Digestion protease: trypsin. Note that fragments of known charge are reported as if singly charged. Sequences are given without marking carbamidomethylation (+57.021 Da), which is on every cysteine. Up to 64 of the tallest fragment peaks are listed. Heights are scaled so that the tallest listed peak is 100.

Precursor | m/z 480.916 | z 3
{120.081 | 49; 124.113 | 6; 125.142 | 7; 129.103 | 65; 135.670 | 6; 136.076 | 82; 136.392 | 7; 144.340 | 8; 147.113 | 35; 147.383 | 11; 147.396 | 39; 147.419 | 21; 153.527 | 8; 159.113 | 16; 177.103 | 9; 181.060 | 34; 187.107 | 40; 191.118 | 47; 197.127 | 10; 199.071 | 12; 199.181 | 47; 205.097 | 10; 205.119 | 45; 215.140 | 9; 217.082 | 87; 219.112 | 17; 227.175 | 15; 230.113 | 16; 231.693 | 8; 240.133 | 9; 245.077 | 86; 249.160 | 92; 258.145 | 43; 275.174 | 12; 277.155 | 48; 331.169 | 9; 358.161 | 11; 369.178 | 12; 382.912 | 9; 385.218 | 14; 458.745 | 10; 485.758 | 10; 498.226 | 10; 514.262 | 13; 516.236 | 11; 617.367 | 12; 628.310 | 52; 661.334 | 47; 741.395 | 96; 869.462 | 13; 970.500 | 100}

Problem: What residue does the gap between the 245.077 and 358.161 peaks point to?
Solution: The residue mass of leucine or isoleucine (L/I) is 113.084, which matches the gap of 113.084.

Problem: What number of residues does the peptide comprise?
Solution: Its length is 12 residues.

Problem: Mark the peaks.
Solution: 129.103 y1-H2O; 147.113 y1; 217.082 a2; 245.077 b2; 358.161 b3; 385.218 y3; 485.758 y8²⁺; 514.262 y4; 628.310 y5; 741.395 y6; 869.462 y7; 970.500 y8

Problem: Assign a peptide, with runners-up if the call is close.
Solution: DELITQINEHTK (99%)

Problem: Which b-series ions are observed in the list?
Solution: b2 and b3.

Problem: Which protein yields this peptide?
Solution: LanC-like protein 3 homolog (LOC113502979, A0A7E5WIP1, Trichoplusia ni), residues 50 to 61.

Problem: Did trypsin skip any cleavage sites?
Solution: None present.

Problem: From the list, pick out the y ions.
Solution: y1, y3, y4, y5, y6, y7 and y8.